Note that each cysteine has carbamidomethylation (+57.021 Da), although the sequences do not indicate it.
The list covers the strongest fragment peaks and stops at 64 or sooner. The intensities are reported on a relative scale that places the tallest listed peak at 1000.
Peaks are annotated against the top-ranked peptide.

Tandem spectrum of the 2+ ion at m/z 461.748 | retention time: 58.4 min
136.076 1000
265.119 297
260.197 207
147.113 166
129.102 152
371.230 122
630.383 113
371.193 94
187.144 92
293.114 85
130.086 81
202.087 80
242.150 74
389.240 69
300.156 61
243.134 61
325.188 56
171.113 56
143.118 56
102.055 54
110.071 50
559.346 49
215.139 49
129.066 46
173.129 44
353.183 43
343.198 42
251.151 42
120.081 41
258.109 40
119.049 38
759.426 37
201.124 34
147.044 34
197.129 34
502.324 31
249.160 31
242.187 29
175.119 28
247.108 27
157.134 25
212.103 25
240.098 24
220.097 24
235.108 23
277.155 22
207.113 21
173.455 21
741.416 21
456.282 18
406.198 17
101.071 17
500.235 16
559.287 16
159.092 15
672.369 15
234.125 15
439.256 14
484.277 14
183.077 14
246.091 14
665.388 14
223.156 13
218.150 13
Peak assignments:
| m/z | ion |
|---|---|
| 147.113 | y1 +K |
| 260.197 | y2 +L |
| 389.240 | y3 +E |
| 502.324 | y4 +I |
| 559.346 | y5 +G |
| 630.383 | y6 +A |
| 759.426 | y7 +E |
| 293.114 | b2 +YE |
| 129.102 | y1-H2O |
| 130.086 | y1-NH3 |
| 242.187 | y2-H2O |
| 371.230 | y3-H2O |
| 741.416 | y7-H2O |
| 265.119 | a2 |
| 101.071 | internal AG-CO |
| 129.066 | internal AG |
| 143.118 | internal GI-CO |
| 171.113 | internal GI |
| 215.139 | internal IE-CO |
| 240.098 | internal EAG-H2O |
| 242.150 | internal AGI |
| 243.134 | internal IE |
| 258.109 | internal EAG |
| 300.156 | internal GIE |
| 371.193 | internal EAGI |
| 102.055 | immonium E |
| 136.076 | immonium Y |
Putative peptide: YEAGIELK 99%
PTMs: none
Molecular formula: C42H67N9O14
Monoisotopic mass: 921.4807 Da
Explained intensity: 74%
Bond coverage: 7 of 7
Source protein: SsrA-binding protein (smpB, Q8RFS8)
Taxon: Fusobacterium nucleatum
Measured neutral mass: 921.481 Da

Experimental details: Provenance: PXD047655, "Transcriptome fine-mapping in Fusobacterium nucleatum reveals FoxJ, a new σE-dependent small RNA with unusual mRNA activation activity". Sample: Fusobacterium nucleatum subsp. nucleatum ATCC 23726. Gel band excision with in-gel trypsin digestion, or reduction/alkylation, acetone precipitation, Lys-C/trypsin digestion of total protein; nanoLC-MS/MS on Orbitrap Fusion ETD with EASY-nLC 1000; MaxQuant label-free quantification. Sample conditions: strain: ATCC 23726; material: cells; genome: NZ_CP028109.1. Proteolytic enzyme: trypsin. MS instrument: Orbitrap Fusion | fragmentation: HCD.